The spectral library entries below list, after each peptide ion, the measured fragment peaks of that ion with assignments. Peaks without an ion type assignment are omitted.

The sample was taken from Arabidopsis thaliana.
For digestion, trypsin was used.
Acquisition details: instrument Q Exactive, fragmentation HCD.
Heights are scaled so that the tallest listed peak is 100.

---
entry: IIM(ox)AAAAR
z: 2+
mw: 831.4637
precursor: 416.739
mz: [542.3040, 199.1802, 606.3022, 459.2667, 175.1188, 227.1751, 388.2307, 271.6549, 360.1971, 719.3824, 655.3916, 229.1307, 158.0921, 303.6555, 374.2083, 328.1974, 317.1916, 384.7367, 219.0800, 261.1267, 191.0849, 246.1561]
intensity: [100, 81, 75, 71, 50, 26, 21, 15, 14, 13, 11, 10, 10, 9, 9, 9, 8, 6, 4, 4, 4, 4]
annotation: ["y6-64", "a2", "y6", "y5", "y1", "b2", "y4", "y6-64^2", "y7^2", "y7", "y7-64", "y2-17", "y1-17", "y6^2", "b3", "y7-64^2", "y3", "p-64^2", "int M(ox)A", "int IM(ox)", "int M(ox)A-28", "y2"]
Confidence: 99%